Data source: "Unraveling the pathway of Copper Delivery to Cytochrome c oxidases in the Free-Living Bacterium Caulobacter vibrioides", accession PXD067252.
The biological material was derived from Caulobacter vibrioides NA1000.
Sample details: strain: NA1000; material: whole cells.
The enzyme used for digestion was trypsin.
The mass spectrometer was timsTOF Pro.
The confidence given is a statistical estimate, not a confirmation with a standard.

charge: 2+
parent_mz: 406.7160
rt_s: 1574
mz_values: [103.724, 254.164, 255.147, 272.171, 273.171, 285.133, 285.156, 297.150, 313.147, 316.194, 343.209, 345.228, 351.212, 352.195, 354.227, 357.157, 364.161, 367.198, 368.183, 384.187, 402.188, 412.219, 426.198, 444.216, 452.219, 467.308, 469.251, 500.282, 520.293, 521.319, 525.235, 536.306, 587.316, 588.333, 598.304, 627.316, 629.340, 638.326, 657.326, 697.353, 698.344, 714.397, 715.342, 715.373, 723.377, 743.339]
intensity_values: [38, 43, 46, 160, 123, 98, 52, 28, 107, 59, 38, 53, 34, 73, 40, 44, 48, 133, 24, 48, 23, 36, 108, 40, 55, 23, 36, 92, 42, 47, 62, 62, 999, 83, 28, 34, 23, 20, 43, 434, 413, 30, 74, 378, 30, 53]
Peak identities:
y2+ +PR: 272.17
y4+ +VE: 500.28
y5+ +S: 587.32
y6+ +Q: 715.37
b3+ +PQS: 313.15
b4+ +V: 412.22
y2-NH3+: 255.15
y3-NH3+: 384.19
y6-NH3+: 698.34
a3+: 285.16
Leading candidate: PQSVEPR - 99%
Protein match: Valine--tRNA ligase (valS, Q9A8N3) | Protein positions: 8-14 | Precursor neutral mass: 811.417 Da